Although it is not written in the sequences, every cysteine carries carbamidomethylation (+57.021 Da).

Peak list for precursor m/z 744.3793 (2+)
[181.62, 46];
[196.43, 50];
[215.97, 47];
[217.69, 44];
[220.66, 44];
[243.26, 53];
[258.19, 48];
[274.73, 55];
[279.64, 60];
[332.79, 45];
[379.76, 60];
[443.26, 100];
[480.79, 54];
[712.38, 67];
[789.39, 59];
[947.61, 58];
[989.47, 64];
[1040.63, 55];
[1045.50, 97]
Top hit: KLEQEAGMASPQAK (prob. 0.60)
Fragment matches: y4 (443.26); y8 (789.39); y10 (989.47); b10 (1045.50)

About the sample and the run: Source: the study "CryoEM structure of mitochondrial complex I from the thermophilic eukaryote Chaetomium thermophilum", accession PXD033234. Sample from Thermochaetoides thermophila. Sample details: material: purified mitochondrial complex I. Cleavage enzyme: trypsin. Fragment spectra were generated by HCD and measured on Orbitrap Fusion Lumos.